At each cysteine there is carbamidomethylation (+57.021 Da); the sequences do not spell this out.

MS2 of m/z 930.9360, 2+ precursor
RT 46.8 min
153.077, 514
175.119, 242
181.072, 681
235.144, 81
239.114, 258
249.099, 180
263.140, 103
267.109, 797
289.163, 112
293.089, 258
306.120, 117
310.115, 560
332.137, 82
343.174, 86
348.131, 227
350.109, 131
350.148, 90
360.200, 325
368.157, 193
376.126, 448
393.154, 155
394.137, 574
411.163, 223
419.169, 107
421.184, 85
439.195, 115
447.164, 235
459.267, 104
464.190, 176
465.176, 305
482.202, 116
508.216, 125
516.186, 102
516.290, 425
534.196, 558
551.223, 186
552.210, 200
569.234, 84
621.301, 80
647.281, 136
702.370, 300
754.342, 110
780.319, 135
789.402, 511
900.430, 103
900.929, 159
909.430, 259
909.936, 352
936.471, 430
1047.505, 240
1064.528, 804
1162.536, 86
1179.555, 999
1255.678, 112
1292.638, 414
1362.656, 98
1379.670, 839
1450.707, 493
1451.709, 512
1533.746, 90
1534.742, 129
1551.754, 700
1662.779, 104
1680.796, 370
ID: [+43.0058]-HETASIDQFSWGVANR
Confidence: high
Mods: carbamylation on the N-terminus; Molecular formula: C80H117N25O27; Theoretical neutral mass: 1859.8551 Da; Precursor error: +1.3 ppm; Explained intensity: 62%; Bond coverage: 15 of 15; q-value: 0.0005; Measured neutral mass: 1859.857 Da
Ion assignments: 153.08 a1+, 175.12 y1+, 181.07 b1+, 289.16 y2+, 310.12 b2+, 343.17 y3-NH3+, 360.20 y3+, 393.15 b3-H2O+, 411.16 b3+, 459.27 y4+, 464.19 b4-H2O+, 482.20 b4+, 516.29 y5+, 551.22 b5-H2O+, 569.23 b5+, 702.37 y6+, 789.40 y7+, 936.47 y8+, 1047.51 y9-NH3+, 1064.53 y9+, 1162.54 y10-NH3+, 1179.56 y10+, 1292.64 y11+, 1362.66 y12-NH3+, 1379.67 y12+, 1450.71 y13+, 1451.71 y13+ isotope, 1533.75 y14-H2O+, 1534.74 y14-NH3+, 1551.75 y14+, 1662.78 y15-H2O+, 1680.80 y15+

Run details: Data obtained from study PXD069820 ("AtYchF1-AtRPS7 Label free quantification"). Source organism: Arabidopsis thaliana. Conditions of this sample: material: whole seedlings; time: 11 days old. Protein cleavage by trypsin. Fragmentation was carried out by HCD, with Orbitrap Fusion Lumos as the instrument.